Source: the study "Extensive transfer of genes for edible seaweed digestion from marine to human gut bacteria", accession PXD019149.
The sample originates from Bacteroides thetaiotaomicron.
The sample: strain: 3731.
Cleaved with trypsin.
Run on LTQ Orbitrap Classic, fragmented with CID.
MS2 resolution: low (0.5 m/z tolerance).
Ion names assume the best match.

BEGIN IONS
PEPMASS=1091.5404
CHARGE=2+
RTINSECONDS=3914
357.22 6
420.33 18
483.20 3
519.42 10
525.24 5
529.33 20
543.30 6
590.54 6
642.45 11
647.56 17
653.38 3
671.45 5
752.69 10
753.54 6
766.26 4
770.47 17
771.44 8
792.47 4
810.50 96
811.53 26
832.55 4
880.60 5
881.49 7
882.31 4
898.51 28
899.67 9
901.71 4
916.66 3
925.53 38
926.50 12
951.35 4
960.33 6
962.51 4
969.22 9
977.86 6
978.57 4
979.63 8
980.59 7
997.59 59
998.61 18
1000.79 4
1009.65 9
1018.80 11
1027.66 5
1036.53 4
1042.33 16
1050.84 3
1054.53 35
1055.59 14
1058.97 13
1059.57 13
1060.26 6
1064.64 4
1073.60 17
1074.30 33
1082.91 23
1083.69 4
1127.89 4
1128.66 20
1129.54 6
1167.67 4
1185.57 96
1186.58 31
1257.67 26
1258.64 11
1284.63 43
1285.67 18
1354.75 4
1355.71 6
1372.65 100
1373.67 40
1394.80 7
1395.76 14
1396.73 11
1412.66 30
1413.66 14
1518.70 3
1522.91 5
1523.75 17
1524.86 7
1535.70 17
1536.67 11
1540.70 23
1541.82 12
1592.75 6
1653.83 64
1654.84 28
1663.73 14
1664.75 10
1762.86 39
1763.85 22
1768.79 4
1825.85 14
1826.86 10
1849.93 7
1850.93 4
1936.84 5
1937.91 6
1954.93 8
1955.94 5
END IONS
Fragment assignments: 420.33 -> y4; 519.42 -> y5 +V; 590.54 -> y6 +A; 647.56 -> y7 +G; 810.50 -> y8 +Y; 925.53 -> y9 +D; 1054.53 -> y10 +E; 1185.57 -> y11 +M; 1284.63 -> y12 +V; 1412.66 -> y13 +Q; 1540.70 -> y14 +Q; 1653.83 -> y15 +L; 1768.79 -> y16 +D; 1825.85 -> y17 +G; 1954.93 -> y18 +E; 1042.33 -> y19²⁺ +K; 357.22 -> b3 +VKE; 529.33 -> b5 +GD; 642.45 -> b6 +L; 770.47 -> b7 +Q; 898.51 -> b8 +Q; 997.59 -> b9 +V; 1128.66 -> b10 +M; 1257.67 -> b11 +E; 1372.65 -> b12 +D; 1535.70 -> b13 +Y; 1592.75 -> b14 +G; 1663.73 -> b15 +A; 1762.86 -> b16 +V; 1849.93 -> b17 +S; 1018.80 -> b19²⁺ +SV; 792.47 -> y8-H2O; 1036.53 -> y10-H2O; 1167.67 -> y11-H2O; 1394.80 -> y13-H2O; 1395.76 -> y13-NH3; 1523.75 -> y14-NH3; 880.60 -> b8-H2O; 881.49 -> b8-NH3; 979.63 -> b9-H2O; 1354.75 -> b12-H2O; 1355.71 -> b12-NH3; 1518.70 -> b13-NH3; 969.22 -> b18²⁺ or y18-H2O²⁺; 1082.91 -> precursor-H2O²⁺; 771.44 -> b7 isotope; 811.53 -> y8 isotope; 882.31 -> b8-NH3 isotope; 899.67 -> b8 isotope; 926.50 -> y9 isotope; 998.61 -> b9 isotope; 1055.59 -> y10 isotope; 1129.54 -> b10 isotope; 1186.58 -> y11 isotope; 1258.64 -> b11 isotope; 1285.67 -> y12 isotope; 1373.67 -> b12 isotope; 1396.73 -> y13-NH3 isotope; 1413.66 -> y13 isotope; 1524.86 -> y14-NH3 isotope; 1536.67 -> b13 isotope; 1541.82 -> y14 isotope; 1654.84 -> y15 isotope; 1664.75 -> b15 isotope; 1763.85 -> b16 isotope; 1826.86 -> y17 isotope; 1850.93 -> b17 isotope; 1955.94 -> y18 isotope
Possible sequences: {"VKEGDLQQVMEDYGAVSSVK": 0.99}
Mods: none | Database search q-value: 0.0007 | Protein: RNA-binding protein (BatF92_03340, A0A0P0FAI0) | Organism: Bacteroides thetaiotaomicron | Order not shown by the fragments: S18-V19